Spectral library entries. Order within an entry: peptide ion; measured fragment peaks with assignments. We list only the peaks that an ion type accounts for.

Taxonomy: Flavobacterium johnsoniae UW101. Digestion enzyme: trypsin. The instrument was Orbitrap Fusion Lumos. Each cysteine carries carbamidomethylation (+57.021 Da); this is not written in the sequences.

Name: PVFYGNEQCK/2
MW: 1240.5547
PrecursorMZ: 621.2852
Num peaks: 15
120.08 113 F immonium
129.10 214 y1-H2O
136.08 320 Y immonium
147.11 120 y1
169.13 999 a2
197.13 556 b2
307.14 144 y2
344.20 122 b3
417.19 70 y3-H2O
435.20 73 y3
735.31 300 y6
898.37 304 y7
1028.42 64 y8-NH3
1045.44 766 y8
1144.51 128 y9
Match confidence: near certain

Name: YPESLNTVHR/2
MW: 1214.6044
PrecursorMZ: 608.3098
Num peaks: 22
136.08 460 Y immonium
175.12 220 y1
199.11 292 int. PE-CO
216.10 118 int. NT
227.10 299 int. PE
233.13 287 a2
261.12 159 b2
312.18 136 y2
314.14 122 int. PES
330.17 55 int. ESL
411.25 114 y3
469.25 63 y8-H2O²⁺
469.75 70 y8-H2O²⁺ iso1
512.30 170 y4
517.77 100 y9-H2O²⁺
526.78 714 y9²⁺
626.34 418 y5
739.42 246 y6
826.45 999 y7
937.49 97 y8-H2O
955.50 828 y8
1052.55 216 y9
Match confidence: near certain

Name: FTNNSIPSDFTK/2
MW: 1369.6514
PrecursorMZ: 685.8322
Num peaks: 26
120.08 224 F immonium
129.10 151 y1-H2O
147.11 48 y1
198.09 39 int. TN-H2O
216.10 68 int. TN
221.13 134 a2
229.09 71 int. NN
231.11 48 b2-H2O
248.16 44 y2
249.12 79 b2
298.11 46 int. NNS-H2O
300.12 86 int. PSD
315.17 40 int. NSI
316.13 39 int. NNS
395.23 51 y3
447.19 71 int. PSDF
477.21 30 b4
579.28 30 y5-H2O
597.29 34 y5
676.33 69 y6-H2O
694.34 999 y6
807.42 123 y7
894.46 111 y8
1008.50 67 y9
1105.52 69 y10-NH3
1122.54 80 y10
Match confidence: near certain